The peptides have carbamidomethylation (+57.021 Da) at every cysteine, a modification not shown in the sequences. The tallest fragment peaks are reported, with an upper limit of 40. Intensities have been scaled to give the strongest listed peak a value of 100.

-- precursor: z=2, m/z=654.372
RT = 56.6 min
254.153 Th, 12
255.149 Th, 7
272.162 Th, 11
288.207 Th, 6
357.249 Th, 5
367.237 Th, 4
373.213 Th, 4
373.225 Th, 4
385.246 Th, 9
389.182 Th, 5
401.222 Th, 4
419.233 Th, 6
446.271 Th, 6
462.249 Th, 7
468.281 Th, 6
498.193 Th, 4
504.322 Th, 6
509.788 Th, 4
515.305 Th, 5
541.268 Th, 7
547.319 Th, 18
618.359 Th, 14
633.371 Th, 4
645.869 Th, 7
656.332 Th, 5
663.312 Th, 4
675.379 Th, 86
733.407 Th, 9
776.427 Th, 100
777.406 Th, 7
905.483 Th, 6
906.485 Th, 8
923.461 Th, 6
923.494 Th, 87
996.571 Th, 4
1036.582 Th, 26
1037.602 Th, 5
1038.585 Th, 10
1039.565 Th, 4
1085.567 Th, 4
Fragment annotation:
776.43 → y8
923.49 → y9
675.38 → y7
1036.58 → y10
547.32 → y5
618.36 → y6
254.15 → b3-H2O
272.16 → b3
385.25 → b4
906.49 → y9-NH3
462.25 → y9^2
905.48 → y9-H2O
288.21 → y2
446.27 → y4
357.25 → a4
509.79 → y10-H2O^2
633.37 → b6
367.24 → b4-H2O
Candidate sequences:
* GTILFTGATASLR (99%)
Modified residues: none
Elemental formula: C58H98N16O18
Backbone bonds with an ion: 8 of 12
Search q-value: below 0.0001

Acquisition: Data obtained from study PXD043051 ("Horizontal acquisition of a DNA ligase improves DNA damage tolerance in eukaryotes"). The origin of the sample is Adineta vaga. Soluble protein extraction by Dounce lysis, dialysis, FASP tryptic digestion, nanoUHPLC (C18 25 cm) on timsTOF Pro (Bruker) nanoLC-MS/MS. Recorded for this sample: material: whole animal soluble protein extract. The digesting enzyme was trypsin. Measured on timsTOF Pro.